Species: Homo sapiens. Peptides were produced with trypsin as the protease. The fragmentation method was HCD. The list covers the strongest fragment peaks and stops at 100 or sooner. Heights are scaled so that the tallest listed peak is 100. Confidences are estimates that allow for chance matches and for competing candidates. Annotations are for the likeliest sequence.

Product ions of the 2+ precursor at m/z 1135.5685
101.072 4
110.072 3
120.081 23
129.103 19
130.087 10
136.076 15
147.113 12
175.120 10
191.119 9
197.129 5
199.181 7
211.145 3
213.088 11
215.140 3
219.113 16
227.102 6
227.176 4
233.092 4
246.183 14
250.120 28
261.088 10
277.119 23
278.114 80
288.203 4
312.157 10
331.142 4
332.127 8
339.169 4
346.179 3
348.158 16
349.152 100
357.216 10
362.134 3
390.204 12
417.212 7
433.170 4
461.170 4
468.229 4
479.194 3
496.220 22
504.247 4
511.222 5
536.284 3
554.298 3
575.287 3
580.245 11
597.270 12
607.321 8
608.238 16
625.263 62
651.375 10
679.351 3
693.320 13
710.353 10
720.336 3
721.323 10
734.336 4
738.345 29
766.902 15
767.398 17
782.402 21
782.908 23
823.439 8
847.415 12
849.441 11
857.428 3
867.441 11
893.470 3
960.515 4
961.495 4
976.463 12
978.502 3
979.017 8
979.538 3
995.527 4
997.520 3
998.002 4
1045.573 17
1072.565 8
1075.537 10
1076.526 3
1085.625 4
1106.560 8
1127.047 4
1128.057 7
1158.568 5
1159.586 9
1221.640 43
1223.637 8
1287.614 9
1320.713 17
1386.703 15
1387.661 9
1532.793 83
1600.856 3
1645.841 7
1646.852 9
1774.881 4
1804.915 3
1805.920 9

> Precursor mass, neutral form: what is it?
M = (m/z − 1.00728) × 2 = 2269.122 Da.

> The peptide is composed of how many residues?
Residue count: 19.

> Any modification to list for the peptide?
The answer is no.

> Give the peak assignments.
147.113	y1
246.183	y2
651.375	y5
867.441	y7
995.527	y8
1221.640	y10
1320.713	y11
1532.793	y13
766.902	y13++
1645.841	y14
823.439	y14++
1774.881	y15
961.495	y16++
278.114	b2
349.152	b3
496.220	b4
625.263	b5
738.345	b6
129.103	y1-H2O
130.087	y1-NH3
357.216	y3-H2O
849.441	y7-H2O
978.502	y8-NH3
1106.560	y9-H2O
261.088	b2-NH3
331.142	b3-H2O
332.127	b3-NH3
479.194	b4-NH3
608.238	b5-NH3
720.336	b6-H2O
721.323	b6-NH3
250.120	a2
468.229	a4
597.270	a5
710.353	a6
1127.047	p-NH3++
191.119	internal AF-CO
197.129	internal VP
211.145	internal IP
213.088	internal PD
219.113	internal AF
227.102	internal PE
277.119	internal FE
312.157	internal PDV
348.158	internal AFE
390.204	internal FEI
511.222	internal YAFE
734.336	internal PEKSEY
120.081	immonium F
136.076	immonium Y
767.398	y13++ isotope
1646.852	y14 isotope

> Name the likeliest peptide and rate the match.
{"NYAFEIPDVPEKSEYLEVK": 0.99}

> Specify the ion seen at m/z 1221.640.
The peak at m/z 1221.640 is y10: the last 10 residues (PEKSEYLEVK), charge 1+.